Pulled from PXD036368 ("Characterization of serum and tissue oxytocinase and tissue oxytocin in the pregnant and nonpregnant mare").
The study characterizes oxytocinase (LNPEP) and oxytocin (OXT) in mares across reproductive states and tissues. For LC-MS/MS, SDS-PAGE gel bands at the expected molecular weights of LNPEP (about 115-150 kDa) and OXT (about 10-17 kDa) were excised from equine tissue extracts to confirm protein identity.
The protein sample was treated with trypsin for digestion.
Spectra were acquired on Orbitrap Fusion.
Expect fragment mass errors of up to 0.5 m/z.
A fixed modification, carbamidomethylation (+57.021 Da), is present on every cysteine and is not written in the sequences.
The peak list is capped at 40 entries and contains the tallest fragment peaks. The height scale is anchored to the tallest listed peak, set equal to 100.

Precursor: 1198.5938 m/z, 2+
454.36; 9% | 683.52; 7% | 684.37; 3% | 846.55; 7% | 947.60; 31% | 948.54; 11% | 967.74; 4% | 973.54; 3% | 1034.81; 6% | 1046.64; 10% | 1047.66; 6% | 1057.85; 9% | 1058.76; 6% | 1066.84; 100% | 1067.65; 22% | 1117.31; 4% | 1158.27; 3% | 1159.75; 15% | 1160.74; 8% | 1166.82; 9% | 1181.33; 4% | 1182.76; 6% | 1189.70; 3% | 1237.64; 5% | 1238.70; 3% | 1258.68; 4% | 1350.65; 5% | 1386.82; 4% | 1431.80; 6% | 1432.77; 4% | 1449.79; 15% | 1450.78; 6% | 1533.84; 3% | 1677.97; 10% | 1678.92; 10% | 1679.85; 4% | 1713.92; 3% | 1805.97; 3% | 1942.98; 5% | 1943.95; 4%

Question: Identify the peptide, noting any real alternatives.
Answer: YTPTQQGSM(ox)QVLVTYGGDPIPK [99%]

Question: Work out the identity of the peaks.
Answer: 454.36: y4, 683.52: y7, 947.60: y9, 1046.64: y10, 1159.75: y11, 1258.68: y12, 1386.82: y13, 1677.97: y16, 1805.97: y17, 967.74: y18(2+), 1066.84: y20(2+), 1117.31: y21(2+), 1237.64: b11, 1350.65: b12, 1449.79: b13, 1713.92: b15, 1942.98: b18, 1057.85: y20-18(2+), 1431.80: b13-18, 1189.70: parent-18(2+), 684.37: y7 iso1, 948.54: y9 iso1, 1047.66: y10 iso1, 1160.74: y11 iso1, 1238.70: b11 iso1, 1450.78: b13 iso1, 1678.92: y16 iso1, 1943.95: b18 iso1